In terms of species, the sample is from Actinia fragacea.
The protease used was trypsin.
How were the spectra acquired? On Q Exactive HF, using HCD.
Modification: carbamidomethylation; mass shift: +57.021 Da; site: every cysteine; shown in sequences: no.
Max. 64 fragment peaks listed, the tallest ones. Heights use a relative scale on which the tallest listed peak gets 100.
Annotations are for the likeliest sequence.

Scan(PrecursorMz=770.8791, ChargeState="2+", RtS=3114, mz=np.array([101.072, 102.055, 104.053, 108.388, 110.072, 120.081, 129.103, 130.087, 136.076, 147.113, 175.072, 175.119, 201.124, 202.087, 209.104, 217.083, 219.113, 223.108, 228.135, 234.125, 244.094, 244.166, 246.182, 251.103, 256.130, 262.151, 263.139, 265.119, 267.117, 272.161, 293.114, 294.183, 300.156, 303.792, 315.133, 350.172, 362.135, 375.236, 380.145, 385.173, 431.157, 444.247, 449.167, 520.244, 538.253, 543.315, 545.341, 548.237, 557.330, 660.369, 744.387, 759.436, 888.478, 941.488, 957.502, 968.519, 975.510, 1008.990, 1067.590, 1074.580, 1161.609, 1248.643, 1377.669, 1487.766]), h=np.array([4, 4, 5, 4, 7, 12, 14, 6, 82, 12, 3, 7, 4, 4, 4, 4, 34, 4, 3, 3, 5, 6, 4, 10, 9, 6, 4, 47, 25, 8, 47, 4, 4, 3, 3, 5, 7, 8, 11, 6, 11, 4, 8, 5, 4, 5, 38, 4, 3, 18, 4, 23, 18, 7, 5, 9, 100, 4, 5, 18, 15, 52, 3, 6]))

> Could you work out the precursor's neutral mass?
The calculation (m/z − 1.00728) × 2 returns 1539.744 Da.

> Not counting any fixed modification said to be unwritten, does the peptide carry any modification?
No, none to report.

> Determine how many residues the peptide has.
14 residues.

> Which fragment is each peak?
imm(E)	102.055
imm(Y)	136.076
internal SS	175.072
y1	175.119
internal LS	201.124
internal ES	217.083
y2	262.151
a2	265.119
b2	293.114
b3-18	362.135
y3	375.236
b3	380.145
b4-18	449.167
y5	545.341
b5-18	548.237
y6	660.369
y7	759.436
y8	888.478
y9-18	957.502
y9	975.510
y10	1074.580
y11	1161.609
y12	1248.643

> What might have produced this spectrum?
YESSVSEVDGLLSR
Certainty: high, 99%

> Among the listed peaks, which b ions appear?
b2 and b3.